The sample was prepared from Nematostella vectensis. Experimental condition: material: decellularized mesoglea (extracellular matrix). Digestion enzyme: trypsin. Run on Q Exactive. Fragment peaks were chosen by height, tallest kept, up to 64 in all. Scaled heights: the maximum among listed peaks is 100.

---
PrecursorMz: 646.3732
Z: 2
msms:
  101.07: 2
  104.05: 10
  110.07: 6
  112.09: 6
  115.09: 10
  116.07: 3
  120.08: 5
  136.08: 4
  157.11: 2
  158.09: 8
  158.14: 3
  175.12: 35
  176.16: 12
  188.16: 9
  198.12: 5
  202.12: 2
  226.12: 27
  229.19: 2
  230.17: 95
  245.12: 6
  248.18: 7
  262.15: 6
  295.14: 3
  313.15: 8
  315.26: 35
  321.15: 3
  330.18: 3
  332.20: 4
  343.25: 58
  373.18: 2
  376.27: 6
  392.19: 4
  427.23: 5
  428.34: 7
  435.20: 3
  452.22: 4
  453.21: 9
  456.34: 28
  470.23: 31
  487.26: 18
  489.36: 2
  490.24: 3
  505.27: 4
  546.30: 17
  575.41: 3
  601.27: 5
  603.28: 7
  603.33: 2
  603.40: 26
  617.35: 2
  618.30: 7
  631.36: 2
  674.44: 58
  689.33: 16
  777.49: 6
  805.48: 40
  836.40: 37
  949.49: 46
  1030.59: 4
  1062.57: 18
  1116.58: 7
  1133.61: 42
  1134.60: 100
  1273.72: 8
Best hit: (+229.16)-LIFAMPQSR - 0.99
Mass error: -0.2 ppm | Share of listed intensity explained: 68% | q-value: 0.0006 | Source protein: Ras-GAP domain-containing protein (NEMVEDRAFT_v1g218988, A7SXE3) | Taxon: Nematostella vectensis | Observed mass: 1290.732 Da
Ions assigned: imm(Q) at 101.07, imm(M) at 104.05, imm(R-NH3) at 112.09, imm(F) at 120.08, y1-H2O at 157.11, y1-NH3 at 158.09, y1 at 175.12, int. PQ-CO at 198.12, int. PQ at 226.12, whole tag at 230.17, y2-NH3 at 245.12, y2 at 262.15, int. PQS-H2O at 295.14, int. PQS at 313.15, a1 at 315.26, int. IFA at 332.20, b1 at 343.25, y3-NH3 at 373.18, a2 at 428.34, b2 at 456.34, y4-NH3 at 470.23, y4 at 487.26, a3 at 575.41, y5-NH3 at 601.27, b3 at 603.40, y5 at 618.30, b4 at 674.44, y6 at 689.33, a5 at 777.49, b5 at 805.48, y7 at 836.40, y8 at 949.49, b7 at 1030.59